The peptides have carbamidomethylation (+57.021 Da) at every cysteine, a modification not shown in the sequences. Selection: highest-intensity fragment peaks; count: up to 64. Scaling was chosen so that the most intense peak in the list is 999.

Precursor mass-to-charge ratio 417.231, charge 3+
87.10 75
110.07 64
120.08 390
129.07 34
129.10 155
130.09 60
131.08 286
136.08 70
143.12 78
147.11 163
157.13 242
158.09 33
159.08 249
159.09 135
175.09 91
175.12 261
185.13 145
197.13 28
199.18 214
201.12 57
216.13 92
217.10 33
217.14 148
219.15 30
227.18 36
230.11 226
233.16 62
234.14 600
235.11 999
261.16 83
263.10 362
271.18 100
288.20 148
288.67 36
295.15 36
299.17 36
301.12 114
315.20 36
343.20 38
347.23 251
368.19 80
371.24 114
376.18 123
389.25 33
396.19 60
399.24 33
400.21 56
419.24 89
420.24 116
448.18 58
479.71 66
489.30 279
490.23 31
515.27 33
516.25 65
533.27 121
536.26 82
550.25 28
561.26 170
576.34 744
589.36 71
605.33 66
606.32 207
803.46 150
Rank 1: DFLAGGISAAISK
Reliability: very strong
PTMs: none
Chemical formula: C56H92N14O18
Explained intensity: 67%
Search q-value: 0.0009
Observed mass: 1248.671 Da
Order taken from the database: D1-F2
Fragment ions: 147.11 y1 | 234.14 y2 | 347.23 y3 | 489.30 y5 | 576.34 y6 | 288.67 y6 2+ | 803.46 y9 | 263.10 b2 | 376.18 b3 | 561.26 b6 | 129.10 y1-H2O | 130.09 y1-NH3 | 216.13 y2-H2O | 201.12 y4-NH3 2+ | 235.11 a2 | 533.27 a6 | 129.07 internal AG | 131.08 internal SA-CO | 157.13 internal LA-CO | 159.08 internal SA | 185.13 internal LA | 230.11 internal SAA | 233.16 internal FL-CO | 261.16 internal FL | 299.17 internal LAGG | 343.20 internal ISAA | 120.08 Imm-F

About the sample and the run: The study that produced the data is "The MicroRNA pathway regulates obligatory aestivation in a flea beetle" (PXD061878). The analysed material came from Psylliodes chrysocephalus. Recorded for this sample: material: whole body, adult females (pool of 4). Protease: trypsin. Instrument used: Q Exactive. Fragmentation used: HCD.